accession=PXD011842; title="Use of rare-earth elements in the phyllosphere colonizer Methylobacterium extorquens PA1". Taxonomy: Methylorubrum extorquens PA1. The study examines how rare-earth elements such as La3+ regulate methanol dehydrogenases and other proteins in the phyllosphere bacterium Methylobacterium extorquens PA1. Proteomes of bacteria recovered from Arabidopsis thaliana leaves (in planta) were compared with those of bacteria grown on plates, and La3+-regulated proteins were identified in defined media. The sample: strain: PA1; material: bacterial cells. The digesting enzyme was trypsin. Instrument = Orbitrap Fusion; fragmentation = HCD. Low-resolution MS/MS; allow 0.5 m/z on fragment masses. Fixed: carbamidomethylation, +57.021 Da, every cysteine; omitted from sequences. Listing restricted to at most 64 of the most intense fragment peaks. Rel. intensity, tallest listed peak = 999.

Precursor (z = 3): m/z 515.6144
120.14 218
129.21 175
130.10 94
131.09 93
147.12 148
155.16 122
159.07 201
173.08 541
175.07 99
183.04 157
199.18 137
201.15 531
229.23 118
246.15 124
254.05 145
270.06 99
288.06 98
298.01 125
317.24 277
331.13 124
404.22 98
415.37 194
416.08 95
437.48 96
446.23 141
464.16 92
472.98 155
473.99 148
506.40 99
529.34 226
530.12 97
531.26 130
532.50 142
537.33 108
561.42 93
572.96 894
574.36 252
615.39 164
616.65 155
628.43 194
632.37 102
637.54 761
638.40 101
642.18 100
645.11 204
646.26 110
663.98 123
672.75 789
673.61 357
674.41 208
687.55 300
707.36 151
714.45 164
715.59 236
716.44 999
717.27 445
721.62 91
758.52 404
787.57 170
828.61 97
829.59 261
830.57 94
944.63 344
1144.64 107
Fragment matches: 246.15 [y2 +RA]; 317.24 [y3 +A]; 446.23 [y4 +E]; 574.36 [y5 +K]; 687.55 [y6 +L]; 758.52 [y7 +A]; 829.59 [y8 +A]; 415.37 [y8++]; 944.63 [y9 +D]; 472.98 [y9++]; 529.34 [y10++ +L]; 1144.64 [y11 +S]; 572.96 [y11++]; 637.54 [y12++ +E]; 672.75 [y13++ +A]; 201.15 [b2 +LS]; 787.57 [b8]; 229.23 [y2-NH3]; 173.08 [a2]; 716.44 [b7 or y14++]; 830.57 [y8 13C]
Plausible peptides: {"LSAESLDAALKEARA": "confident, 99%"}
Modified residues: none
Calculated monoisotopic mass: 1543.8206 Da
Mass error: +0.5 ppm
Intensity explained: 55%
Cleavages seen: 12 of 14
Stretches of unproven order: L1-S2, R14-A15